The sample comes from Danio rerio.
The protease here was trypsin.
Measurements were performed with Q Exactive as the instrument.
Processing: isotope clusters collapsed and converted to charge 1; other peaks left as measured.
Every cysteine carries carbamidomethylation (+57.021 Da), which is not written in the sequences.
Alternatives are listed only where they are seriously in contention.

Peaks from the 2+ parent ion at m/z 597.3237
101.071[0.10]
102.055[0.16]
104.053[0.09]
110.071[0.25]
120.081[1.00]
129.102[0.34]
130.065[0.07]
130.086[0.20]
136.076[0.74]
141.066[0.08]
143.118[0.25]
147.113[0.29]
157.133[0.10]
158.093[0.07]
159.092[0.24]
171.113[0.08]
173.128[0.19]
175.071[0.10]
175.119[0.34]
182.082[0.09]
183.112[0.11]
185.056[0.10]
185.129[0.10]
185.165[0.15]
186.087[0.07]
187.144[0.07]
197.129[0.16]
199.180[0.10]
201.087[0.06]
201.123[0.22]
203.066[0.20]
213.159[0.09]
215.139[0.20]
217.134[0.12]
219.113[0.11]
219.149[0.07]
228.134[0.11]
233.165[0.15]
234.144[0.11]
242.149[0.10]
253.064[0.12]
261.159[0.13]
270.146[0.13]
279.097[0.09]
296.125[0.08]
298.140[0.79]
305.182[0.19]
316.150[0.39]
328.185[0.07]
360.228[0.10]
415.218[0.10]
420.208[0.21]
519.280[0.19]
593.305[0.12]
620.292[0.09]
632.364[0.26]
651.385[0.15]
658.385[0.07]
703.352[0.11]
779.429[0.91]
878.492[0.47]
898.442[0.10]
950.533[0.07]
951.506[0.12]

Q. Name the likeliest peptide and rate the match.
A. DSLVFLVDASK, confident, 99%

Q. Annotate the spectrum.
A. 147.113: y1, 234.144: y2, 305.182: y3, 420.208: y4, 519.280: y5, 632.364: y6, 779.429: y7, 878.492: y8, 203.066: b2, 316.150: b3, 415.218: b4, 129.102: y1-H2O, 130.086: y1-NH3, 185.056: b2-H2O, 298.140: b3-H2O, 175.071: a2, 173.128: int(SL-CO), 183.112: int(SL-H2O), 185.165: int(LV-CO), 201.123: int(SL), 213.159: int(LV), 233.165: int(FL-CO), 261.159: int(FL), 328.185: int(LVD), 360.228: int(LVF), 120.081: immonium F

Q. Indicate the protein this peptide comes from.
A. X-ray repair cross-complementing protein 6 isoform X1 (xrcc6, A0AC58GUY6), residues 32 to 42.